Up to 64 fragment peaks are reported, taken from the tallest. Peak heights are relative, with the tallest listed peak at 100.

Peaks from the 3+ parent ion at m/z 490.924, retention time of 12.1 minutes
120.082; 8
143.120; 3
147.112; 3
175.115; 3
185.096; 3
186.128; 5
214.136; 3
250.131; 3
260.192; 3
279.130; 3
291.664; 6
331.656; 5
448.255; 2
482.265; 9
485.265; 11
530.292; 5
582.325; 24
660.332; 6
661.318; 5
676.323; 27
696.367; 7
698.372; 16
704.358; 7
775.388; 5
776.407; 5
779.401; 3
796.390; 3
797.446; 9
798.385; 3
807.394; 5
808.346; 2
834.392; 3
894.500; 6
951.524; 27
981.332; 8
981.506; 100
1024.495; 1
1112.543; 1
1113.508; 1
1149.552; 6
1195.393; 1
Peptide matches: {"DGKVEFVNPPPGSK": "fairly high, 90%"}
Mods: none; Monoisotopic mass: 1469.7514 Da; Backbone bonds with an ion: 5 of 13
What each peak is:
mz,ion
120.082,immonium F
147.112,y1
291.664,y6 2+
485.265,y5
582.325,y6
676.323,b6
696.367,y7
775.388,b7

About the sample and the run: Sample conditions: organism: Schwanniomyces etchellsii; strain: CECT 11406; material: yeast cells. The proteins had been digested by trypsin. Which instrument? TripleTOF 6600+.